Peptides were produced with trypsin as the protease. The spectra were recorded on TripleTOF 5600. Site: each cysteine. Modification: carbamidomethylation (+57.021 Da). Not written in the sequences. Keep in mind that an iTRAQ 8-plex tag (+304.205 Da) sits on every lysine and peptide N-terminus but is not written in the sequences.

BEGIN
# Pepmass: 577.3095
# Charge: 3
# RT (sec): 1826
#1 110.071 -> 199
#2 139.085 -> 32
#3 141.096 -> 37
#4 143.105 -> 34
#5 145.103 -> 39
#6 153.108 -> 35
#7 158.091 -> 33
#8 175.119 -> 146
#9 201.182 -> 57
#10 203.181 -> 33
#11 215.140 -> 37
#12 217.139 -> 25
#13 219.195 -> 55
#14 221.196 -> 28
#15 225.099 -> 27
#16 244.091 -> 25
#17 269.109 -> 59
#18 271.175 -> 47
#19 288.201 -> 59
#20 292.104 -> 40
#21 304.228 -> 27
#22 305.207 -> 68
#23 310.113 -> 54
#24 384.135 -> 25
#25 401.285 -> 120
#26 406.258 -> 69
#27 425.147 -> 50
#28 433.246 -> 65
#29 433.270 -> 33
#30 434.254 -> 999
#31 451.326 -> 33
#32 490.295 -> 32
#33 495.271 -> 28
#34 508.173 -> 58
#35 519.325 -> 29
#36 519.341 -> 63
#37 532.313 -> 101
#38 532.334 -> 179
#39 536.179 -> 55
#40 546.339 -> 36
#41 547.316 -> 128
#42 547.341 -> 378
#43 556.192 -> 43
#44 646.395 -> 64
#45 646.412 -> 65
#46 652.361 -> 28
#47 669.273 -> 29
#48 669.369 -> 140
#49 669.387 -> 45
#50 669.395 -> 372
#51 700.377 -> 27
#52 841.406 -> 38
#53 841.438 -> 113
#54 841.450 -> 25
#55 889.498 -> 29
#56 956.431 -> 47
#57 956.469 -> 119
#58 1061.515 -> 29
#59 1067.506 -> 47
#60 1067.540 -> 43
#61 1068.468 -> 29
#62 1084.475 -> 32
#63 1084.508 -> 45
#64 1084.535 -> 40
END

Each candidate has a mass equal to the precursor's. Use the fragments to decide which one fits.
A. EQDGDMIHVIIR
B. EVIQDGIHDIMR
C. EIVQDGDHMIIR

Option C.

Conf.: 99%
What each peak is:
y1 175.119
y2 288.201
y3 401.285
y4 532.334
y5 669.387
y7 841.438
y8 956.469
y9 1084.508
b1 434.254
b2 547.341
b3 646.412
b5 889.498
y1-NH3 158.091
y2-NH3 271.175
y5-NH3 652.361
y9-NH3 1067.506
a1 406.258
a2 519.341
QD internal 244.091
HM internal 269.109
GDH internal 310.113
DHM internal 384.135
imm H 110.071